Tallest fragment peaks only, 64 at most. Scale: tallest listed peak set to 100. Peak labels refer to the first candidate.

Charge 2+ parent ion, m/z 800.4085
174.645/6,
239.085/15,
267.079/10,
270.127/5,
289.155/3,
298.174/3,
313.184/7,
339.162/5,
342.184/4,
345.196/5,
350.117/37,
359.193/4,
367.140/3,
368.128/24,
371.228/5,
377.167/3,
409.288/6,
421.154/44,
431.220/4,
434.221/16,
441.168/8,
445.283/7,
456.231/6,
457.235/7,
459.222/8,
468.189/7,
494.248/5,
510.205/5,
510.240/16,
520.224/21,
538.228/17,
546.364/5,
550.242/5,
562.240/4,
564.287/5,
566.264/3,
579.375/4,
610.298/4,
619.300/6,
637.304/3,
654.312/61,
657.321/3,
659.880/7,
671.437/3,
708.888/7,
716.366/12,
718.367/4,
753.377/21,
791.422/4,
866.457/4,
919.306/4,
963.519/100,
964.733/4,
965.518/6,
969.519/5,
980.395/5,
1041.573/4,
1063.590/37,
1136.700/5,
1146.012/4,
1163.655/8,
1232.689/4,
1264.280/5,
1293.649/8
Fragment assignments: a2 = 239.085; b2 = 267.079; b3-H2O = 350.117; y3-H2O = 359.193; b3 = 368.128; int TAVV = 371.228; b4-H2O = 421.154; y4 = 434.221; a5 = 510.240; b5-H2O = 520.224; b5 = 538.228; b6-H2O = 619.300; b6 = 637.304; y6 = 654.312; y7 = 753.377; y8 = 866.457; y9 = 963.519; y12 = 1232.689
Best hit: CYTAVVPLVYGGETK - high, 99%
Elemental formula: C73H114N16O22S | Mass error: +0.6 ppm | Intensity explained: 60% | From protein: Immunoglobulin J chain (JCHAIN, P01591) | Position in protein: 131-145 | Precursor neutral mass: 1598.802 Da | Order not shown by the fragments: C1-Y2, A4-V5, Y10-G11, G12-K15

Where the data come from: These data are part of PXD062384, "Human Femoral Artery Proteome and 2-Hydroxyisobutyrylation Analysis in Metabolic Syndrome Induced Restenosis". The biological source of the sample is Homo sapiens. The peptides result from digestion with trypsin. The peptides were measured on timsTOF Pro. The software merged each recognised isotope cluster into one peak at charge 1.